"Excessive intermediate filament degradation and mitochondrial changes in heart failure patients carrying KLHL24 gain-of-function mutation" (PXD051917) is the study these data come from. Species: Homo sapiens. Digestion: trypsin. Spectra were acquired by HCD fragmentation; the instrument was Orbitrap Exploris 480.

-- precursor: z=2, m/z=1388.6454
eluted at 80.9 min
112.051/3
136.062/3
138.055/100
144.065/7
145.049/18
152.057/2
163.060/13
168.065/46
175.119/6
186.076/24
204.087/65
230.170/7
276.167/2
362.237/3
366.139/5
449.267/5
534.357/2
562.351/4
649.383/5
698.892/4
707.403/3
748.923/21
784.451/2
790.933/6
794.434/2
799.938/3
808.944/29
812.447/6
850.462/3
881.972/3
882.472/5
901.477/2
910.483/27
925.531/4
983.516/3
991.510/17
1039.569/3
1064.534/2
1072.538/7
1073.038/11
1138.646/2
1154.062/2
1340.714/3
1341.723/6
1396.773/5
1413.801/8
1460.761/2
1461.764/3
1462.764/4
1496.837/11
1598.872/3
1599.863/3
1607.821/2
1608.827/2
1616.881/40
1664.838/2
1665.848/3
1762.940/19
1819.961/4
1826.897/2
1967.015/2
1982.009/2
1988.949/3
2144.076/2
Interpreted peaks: 175.119 = y1+, 276.167 = y2+, 362.237 = b1+, 449.267 = b2+, 562.351 = b3+, 649.383 = b4+, 812.447 = b5+, 925.531 = b6+, 1039.569 = b7+, 1138.646 = b8+, 794.434 = b5-H2O+, 534.357 = a3+, 784.451 = a5+, 138.055 = ox HexNAc fragment, 144.065 = ox HexNAc fragment, 168.065 = ox HexNAc-2H2O, 186.076 = ox HexNAc-H2O, 204.087 = ox HexNAc, 366.139 = ox HexHexNAc, 707.403 = Y0++, 808.944 = Y1++, 881.972 = Y1+Fuc++, 910.483 = Y2++, 983.516 = Y2+Fuc++, 991.510 = Y3++, 1072.538 = Y4++, 1413.801 = Y0+, 1616.881 = Y1+, 1762.940 = Y1+Fuc+, 1819.961 = Y2+, 1982.009 = Y3+, 2144.076 = Y4+, 882.472 = Y1+Fuc++ isotope, 1073.038 = Y4++ isotope
Best hit: [+304.2071]-GSLSYLN[+1362.4808]VTR 90%
Modifications: a TMTpro tag on the N-terminus and an N-glycan of composition HexNAc2Hex5Fuc1 on N7
Elemental formula: C108[13C]7H191N17[15N]2O58
Precursor mass error: +0.2 ppm
Backbone bonds with an ion: 9 of 9
Taxon: Homo sapiens
Neutral mass: 2775.276 Da
Order taken from the database: none